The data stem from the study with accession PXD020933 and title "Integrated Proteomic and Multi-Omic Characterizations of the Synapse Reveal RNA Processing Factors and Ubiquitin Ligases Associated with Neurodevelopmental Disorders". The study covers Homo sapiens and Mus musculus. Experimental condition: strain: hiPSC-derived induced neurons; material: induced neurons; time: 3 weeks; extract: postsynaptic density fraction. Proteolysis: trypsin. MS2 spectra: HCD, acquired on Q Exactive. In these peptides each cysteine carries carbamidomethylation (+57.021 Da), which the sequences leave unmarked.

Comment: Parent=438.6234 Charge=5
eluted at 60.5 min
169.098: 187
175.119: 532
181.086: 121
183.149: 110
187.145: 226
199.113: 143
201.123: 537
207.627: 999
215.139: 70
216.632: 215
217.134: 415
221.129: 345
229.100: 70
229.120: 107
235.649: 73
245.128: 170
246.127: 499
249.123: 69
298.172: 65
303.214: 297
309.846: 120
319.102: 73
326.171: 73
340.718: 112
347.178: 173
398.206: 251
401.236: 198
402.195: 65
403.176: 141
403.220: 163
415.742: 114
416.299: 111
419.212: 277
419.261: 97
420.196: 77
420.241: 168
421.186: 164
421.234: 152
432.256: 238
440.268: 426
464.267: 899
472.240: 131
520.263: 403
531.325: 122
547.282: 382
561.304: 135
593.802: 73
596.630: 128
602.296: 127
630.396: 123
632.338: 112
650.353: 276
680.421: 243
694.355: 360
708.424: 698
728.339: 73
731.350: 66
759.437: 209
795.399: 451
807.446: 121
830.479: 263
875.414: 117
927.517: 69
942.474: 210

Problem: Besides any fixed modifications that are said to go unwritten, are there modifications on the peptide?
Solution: No, nothing to report.

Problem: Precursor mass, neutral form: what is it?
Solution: Result 2188.081 Da; calc: (m/z − 1.00728) × 5.

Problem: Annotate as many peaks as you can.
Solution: y1 +R (175.119), y2 +K (303.214), y3 +E (432.256), y3 2+ (216.632), y4 +D (547.282), y5 +F (694.355), y6 +T (795.399), y6 2+ (398.206), y7 +F (942.474), y8 2+ +P (520.263), y8 3+ (347.178), y9 2+ +F (593.802), y14 3+ (596.630), b6 (728.339), b7 +F (875.414), y3-H2O 2+ (207.627), a2 (246.127), int. PNDFK (602.296)

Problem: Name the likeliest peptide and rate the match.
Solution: {"CIKPNDFKFPFTFDEKR": "firm"}

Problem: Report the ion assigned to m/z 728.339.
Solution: Peak m/z 728.339 -> b6: the first 6 residues (CIKPND), charge 1+.

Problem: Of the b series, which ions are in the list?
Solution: b6 and b7.

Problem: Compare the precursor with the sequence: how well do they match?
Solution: From the calculated m/z, 438.6228, an error of +1.4 ppm follows.